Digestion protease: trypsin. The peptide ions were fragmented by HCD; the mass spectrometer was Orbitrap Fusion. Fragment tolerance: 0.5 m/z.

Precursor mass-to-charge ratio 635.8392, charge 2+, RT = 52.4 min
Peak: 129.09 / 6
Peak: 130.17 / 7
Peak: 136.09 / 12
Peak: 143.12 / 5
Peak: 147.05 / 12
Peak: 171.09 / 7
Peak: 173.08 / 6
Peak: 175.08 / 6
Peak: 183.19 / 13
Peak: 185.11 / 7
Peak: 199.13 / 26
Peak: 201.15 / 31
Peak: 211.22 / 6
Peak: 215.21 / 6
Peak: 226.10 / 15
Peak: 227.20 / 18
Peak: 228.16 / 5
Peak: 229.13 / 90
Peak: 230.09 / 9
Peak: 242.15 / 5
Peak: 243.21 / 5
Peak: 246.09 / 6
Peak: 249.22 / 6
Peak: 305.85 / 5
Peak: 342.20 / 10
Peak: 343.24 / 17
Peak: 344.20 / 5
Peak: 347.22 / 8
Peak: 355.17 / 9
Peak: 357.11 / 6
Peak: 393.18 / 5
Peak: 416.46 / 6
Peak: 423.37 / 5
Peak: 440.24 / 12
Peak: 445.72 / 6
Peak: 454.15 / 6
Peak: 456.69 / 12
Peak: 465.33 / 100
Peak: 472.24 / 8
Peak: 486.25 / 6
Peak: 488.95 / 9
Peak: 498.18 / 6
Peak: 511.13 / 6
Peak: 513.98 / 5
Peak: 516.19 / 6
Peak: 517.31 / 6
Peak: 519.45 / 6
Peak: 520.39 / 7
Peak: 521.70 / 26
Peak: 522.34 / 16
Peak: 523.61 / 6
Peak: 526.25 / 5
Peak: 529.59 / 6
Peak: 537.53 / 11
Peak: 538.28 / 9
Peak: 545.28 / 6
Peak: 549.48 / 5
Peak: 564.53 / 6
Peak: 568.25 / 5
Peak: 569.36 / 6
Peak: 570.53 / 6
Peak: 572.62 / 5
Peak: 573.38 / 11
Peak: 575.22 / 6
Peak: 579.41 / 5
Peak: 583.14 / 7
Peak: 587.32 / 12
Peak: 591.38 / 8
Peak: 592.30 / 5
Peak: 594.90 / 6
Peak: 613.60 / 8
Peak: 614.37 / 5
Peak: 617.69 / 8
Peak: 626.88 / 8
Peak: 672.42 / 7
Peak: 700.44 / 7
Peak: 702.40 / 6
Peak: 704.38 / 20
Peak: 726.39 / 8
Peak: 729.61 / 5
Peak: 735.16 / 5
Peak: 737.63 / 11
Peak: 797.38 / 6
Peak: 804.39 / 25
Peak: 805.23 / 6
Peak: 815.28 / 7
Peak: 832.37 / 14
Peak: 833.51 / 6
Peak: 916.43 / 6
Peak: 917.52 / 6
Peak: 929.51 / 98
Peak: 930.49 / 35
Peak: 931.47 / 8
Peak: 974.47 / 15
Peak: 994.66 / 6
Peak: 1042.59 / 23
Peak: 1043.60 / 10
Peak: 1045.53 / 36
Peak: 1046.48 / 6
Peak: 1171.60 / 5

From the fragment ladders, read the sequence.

The precursor is at m/z 635.8392, its charge is 2+, and its neutral mass is 1269.664 Da.

In the y series, reading runs from the C-terminus and begins at water plus a proton (19.018):
y1 147.05: +128.03 = K/Q
y3 343.24: +196.19 = a gap that fits P + V (order open)
y4 472.24: +129.00 = E
y5 573.38: +101.14 = T
y6 704.38: +131.00 = M
y7 832.37: +127.99 = K/Q
y8 929.51: +97.14 = P
y9 1042.59: +113.08 = L/I
y10 1171.60: +129.01 = E
MH+ exceeds the last y ion by 99.07, corresponding to V

With a proton (1.007) as the starting point, the b ladder from the N-terminus reads:
b2 229.13: +228.12 = a gap that fits D + L/I, or E + V, or M + P, or N + N (order open)
b3 342.20: +113.07 = L/I

Together the steps give VELP(K/Q)MTE[gap 196.19](K/Q), with each open stretch written as its mass. L is written for L/I.

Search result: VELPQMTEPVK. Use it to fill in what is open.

196.19 Da is PV, whose residues add up to 196.121.
Whole peptide: calculated 1269.664 Da, measured 1269.664.

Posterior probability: 99%
Explained peaks: 129.09: y(1)-H2O, 130.17: y(1)-NH3, 147.05: y(1), 201.15: a(2), 229.13: b(2), 342.20: b(3), 343.24: y(3), 465.33: y(8)^2, 472.24: y(4), 521.70: y(9)^2, 573.38: y(5), 704.38: y(6), 832.37: y(7), 833.51: y(7)+i, 929.51: y(8), 930.49: y(8)+i, 1042.59: y(9), 1043.60: y(9)+i, 1171.60: y(10)